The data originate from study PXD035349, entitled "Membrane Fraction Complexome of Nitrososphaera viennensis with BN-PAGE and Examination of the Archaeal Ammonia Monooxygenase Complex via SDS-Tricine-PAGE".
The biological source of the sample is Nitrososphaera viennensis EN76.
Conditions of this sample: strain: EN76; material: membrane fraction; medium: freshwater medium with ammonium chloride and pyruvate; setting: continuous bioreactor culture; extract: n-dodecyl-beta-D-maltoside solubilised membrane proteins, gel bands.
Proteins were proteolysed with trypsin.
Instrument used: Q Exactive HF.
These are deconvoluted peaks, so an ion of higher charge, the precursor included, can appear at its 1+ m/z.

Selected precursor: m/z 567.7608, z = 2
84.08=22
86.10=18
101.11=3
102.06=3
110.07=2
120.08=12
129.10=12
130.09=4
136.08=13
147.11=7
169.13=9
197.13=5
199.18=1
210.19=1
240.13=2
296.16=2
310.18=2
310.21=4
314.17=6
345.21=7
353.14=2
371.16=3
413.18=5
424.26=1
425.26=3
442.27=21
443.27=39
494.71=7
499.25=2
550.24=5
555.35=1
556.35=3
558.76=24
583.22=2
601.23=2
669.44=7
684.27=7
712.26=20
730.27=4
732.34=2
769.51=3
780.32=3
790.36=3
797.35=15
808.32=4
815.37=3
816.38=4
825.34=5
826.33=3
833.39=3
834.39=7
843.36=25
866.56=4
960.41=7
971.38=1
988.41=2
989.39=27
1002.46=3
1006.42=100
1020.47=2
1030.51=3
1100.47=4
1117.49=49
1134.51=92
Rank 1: NPYVAELYK + a calcium ion in place of two protons (+37.947 Da) (site open)
Confidence: 0.40
Neutral mass: 1133.507 Da
Interpreted peaks: y1 (147.11) | y2 (310.18) | y8 (1020.47) | b6 (712.26) | b7 (825.34) | b8 (988.41) | y1-H2O (129.10) | y1-NH3 (130.09) | y8-H2O (1002.46) | b7-NH3 (808.32) | b8-NH3 (971.38) | a6 (684.27) | a7 (797.35) | a8 (960.41) | precursor-H2O++ (558.76) | precursor (1134.51) | imm. K-NH3 (84.08) | imm. L/I (86.10) | imm. K (101.11) | imm. Y (136.08)